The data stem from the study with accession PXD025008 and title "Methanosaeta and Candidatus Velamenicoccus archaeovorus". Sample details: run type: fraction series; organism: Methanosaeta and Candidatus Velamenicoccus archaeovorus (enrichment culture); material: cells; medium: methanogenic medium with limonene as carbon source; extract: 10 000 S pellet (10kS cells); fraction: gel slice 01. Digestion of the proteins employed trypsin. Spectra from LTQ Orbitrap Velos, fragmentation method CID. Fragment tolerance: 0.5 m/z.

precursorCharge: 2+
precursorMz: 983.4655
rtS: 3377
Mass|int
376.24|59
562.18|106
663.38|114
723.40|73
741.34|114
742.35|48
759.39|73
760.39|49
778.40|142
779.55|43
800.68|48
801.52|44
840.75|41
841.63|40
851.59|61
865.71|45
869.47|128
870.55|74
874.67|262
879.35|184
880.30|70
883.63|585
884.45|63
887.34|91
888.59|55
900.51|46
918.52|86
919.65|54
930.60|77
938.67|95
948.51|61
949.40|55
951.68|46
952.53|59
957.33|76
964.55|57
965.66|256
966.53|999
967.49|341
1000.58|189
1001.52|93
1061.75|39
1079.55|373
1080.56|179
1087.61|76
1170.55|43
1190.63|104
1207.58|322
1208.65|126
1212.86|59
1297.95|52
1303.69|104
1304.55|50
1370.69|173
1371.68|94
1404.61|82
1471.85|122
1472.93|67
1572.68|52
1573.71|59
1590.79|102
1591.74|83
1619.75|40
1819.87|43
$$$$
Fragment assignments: 376.24 (y3) | 562.18 (y4) | 663.38 (y5) | 741.34 (b6-18) | 742.35 (b6-18 M+1) | 759.39 (b6) | 778.40 (y6) | 779.55 (y6 M+1) | 869.47 (b7-18) | 874.67 (y14-18^2) | 879.35 (y7) | 880.30 (y7 M+1) | 883.63 (y14^2) | 887.34 (b7) | 948.51 (y8-18) | 966.53 (y8) | 967.49 (y8 M+1) | 1000.58 (b8) | 1001.52 (b8 M+1) | 1061.75 (y9-18) | 1079.55 (y9) | 1080.56 (y9 M+1) | 1087.61 (b9) | 1170.55 (b10-18) | 1190.63 (y10-17) | 1207.58 (y10) | 1208.65 (y10 M+1) | 1303.69 (b11) | 1304.55 (b11 M+1) | 1370.69 (y11) | 1371.68 (y11 M+1) | 1404.61 (b12) | 1471.85 (y12) | 1472.93 (y12 M+1) | 1572.68 (b13-18) | 1573.71 (b13-17) | 1590.79 (b13) | 1591.74 (b13 M+1) | 1819.87 (b15)
Best hit: TVFM[+15.9949]TYQISTDTWTQK
Confidence: very high, 99%
Modifications: oxidation on M4 | Formula: C88H132N20O29S | Calculated monoisotopic mass: 1964.9190 Da | Mass error: -1.3 ppm | Matched intensity: 78% | Bonds covered: 12 of 15 | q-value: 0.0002